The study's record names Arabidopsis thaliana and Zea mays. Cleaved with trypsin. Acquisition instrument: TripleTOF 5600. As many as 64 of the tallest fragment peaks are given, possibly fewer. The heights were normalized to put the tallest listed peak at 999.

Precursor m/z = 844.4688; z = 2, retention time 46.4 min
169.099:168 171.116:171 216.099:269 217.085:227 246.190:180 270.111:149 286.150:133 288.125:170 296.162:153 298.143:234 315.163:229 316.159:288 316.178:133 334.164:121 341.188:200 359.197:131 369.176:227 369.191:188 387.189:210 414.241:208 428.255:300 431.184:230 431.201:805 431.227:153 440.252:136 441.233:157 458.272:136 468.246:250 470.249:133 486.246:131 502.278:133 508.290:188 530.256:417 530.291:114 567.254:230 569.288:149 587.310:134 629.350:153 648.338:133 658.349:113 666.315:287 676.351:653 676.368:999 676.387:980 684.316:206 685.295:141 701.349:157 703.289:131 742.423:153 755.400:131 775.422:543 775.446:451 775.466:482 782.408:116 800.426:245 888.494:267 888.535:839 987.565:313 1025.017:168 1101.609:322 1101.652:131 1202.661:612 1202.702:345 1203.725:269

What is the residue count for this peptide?
A total of 16 residues.

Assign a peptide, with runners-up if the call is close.
VADTVTNVIVPAFDVK (confidence 0.99)

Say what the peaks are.
  171.116 b2
  246.190 y2
  270.111 int. ADT-H2O
  286.150 b3
  288.125 int. ADT
  298.143 int. DTV-H2O
  316.159 int. DTV
  359.197 a4
  369.176 b4-H2O
  387.189 b4
  414.241 int. VTNV
  428.255 int. TNVI
  431.201 int. PAFD
  458.272 a5
  468.246 b5-H2O
  486.246 b5
  508.290 y4
  569.288 b6-H2O
  587.310 b6
  658.349 y6-H2O
  676.368 y6
  684.316 b7-NH3
  701.349 b7
  775.446 y7
  782.408 b8-H2O
  800.426 b8
  888.535 y8
  987.565 y9
  1101.609 y10
  1202.661 y11

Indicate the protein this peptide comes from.
Patatin (ZEAMMB73_Zm00001d007623, A0A1D6F7L8, Zea mays), residues 159 to 174; it is shared, with other genes numbering 13.

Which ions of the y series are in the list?
y2, y4, y6, y7, y8, y9, y10 and y11.